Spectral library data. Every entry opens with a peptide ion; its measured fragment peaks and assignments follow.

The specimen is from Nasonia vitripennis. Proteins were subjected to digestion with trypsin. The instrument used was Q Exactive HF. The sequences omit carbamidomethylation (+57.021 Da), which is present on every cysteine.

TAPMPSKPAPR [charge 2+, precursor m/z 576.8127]
84.081 16 K-NH3 immonium
86.097 10
96.087 2
101.071 7
110.071 8
129.092 3
129.102 48
130.086 3
141.102 2
145.097 24 a2
147.113 17
153.102 13
173.091 18 b2
175.119 11 y1
184.106 3
201.105 37 int. PM-CO
212.138 7
214.904 3
215.140 2
229.100 32 int. PM
239.094 2
243.108 3
244.164 5
248.158 3
249.162 3
261.156 3
270.144 17 b3
276.136 9
302.502 5
313.187 10 int. PSK
325.185 6
355.070 11
361.242 3
362.245 8
373.208 12
376.723 94 y7(2+)
389.217 6
430.232 2
440.263 17 y4
442.244 15 y8(2+)
446.256 3
490.770 81 y9(2+)
491.197 3
503.785 3
526.283 8 y10(2+)
545.299 17
570.638 2
655.383 6 y6
656.377 3
725.360 2
752.440 100 y7
764.349 3
765.377 12
766.367 2
814.458 4
878.449 9
883.486 11 y8
884.477 3
952.405 2
980.531 26 y9
982.511 3
ID confidence: 0.99